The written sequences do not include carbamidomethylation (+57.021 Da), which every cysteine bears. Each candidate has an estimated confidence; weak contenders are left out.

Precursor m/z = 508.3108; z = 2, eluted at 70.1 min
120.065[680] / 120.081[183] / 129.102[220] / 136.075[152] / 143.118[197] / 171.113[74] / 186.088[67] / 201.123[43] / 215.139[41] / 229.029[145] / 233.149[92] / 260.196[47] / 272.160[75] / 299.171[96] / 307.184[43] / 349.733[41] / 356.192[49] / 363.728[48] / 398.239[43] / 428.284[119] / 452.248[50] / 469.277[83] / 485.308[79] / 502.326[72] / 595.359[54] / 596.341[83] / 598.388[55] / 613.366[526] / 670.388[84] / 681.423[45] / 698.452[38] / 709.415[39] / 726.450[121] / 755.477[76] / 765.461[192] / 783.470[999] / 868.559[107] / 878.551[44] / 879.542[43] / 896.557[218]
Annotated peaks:
mz,ion
120.065,y1+
143.118,int LG-CO
171.113,int LG
186.088,int GQ
215.139,y2-H2O+
233.149,y2+
272.160,y3-H2O+
299.171,int LGQ
307.184,b6++
356.192,int GQLG
363.728,b7++
398.239,int VLGQ
428.284,b4+
485.308,b5+
595.359,b6-H2O+
596.341,b6-NH3+
613.366,b6+
698.452,a7+
726.450,b7+
755.477,a8+
765.461,b8-H2O+
783.470,b8+
868.559,a9+
878.551,b9-H2O+
896.557,b9+
Leading candidate: KSVLGQLGIT
Est. probability: 99%
Precursor mass error: -0.3 ppm | Backbone bonds with an ion: 6 of 9 | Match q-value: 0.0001 | Protein's organism: Homo sapiens | Measured neutral mass: 1014.607 Da | Order not fixed by the main ion series: K1-L4

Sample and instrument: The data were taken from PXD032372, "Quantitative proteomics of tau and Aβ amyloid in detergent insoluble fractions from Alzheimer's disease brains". The sample was sourced from Homo sapiens. Sample details: material: frontal cortex; clinical group: Alzheimer's disease. Digest: Lys-N. Measured on Orbitrap Eclipse (HCD).